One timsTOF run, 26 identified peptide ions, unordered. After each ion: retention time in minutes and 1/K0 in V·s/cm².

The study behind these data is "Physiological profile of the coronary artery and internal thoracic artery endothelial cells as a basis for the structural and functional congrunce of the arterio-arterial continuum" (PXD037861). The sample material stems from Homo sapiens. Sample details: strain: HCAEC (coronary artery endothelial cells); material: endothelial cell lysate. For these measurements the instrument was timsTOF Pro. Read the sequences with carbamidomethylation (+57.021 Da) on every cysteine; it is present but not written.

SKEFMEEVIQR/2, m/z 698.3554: 19.8 min, 1/K0 1.017
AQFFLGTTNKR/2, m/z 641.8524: 17.0 min, 1/K0 0.988
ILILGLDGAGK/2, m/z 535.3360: 28.9 min, 1/K0 0.898
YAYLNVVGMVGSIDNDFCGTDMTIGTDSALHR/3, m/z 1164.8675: 43.6 min, 1/K0 1.164
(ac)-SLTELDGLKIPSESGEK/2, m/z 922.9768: 23.1 min, 1/K0 1.189
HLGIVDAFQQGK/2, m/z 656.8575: 21.5 min, 1/K0 0.994
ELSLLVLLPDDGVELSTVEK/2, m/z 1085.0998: 45.3 min, 1/K0 1.262
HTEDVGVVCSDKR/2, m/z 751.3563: 8.1 min, 1/K0 1.079
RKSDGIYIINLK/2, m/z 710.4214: 20.4 min, 1/K0 1.032
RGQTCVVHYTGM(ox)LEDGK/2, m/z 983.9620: 13.2 min, 1/K0 1.178
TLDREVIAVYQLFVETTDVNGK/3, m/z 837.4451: 46.8 min, 1/K0 1.069
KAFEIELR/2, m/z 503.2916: 19.2 min, 1/K0 0.868
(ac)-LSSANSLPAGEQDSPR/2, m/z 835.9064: 17.6 min, 1/K0 1.087
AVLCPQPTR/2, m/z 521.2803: 11.2 min, 1/K0 0.867
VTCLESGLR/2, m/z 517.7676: 14.1 min, 1/K0 0.870
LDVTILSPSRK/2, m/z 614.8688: 20.5 min, 1/K0 0.999
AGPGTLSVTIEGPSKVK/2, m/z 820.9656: 19.6 min, 1/K0 1.158
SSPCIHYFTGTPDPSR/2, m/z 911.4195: 19.2 min, 1/K0 1.114
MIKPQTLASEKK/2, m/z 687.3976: 10.4 min, 1/K0 1.011
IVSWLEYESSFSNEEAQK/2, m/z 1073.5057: 33.3 min, 1/K0 1.228
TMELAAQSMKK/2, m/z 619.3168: 11.7 min, 1/K0 1.002
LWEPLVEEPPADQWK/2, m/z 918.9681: 33.5 min, 1/K0 1.139
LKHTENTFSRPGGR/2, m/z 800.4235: 7.3 min, 1/K0 1.053
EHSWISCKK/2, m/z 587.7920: 11.3 min, 1/K0 0.933
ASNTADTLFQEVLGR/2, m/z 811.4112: 37.1 min, 1/K0 1.071
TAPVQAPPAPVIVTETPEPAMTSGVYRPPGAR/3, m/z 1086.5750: 30.2 min, 1/K0 1.130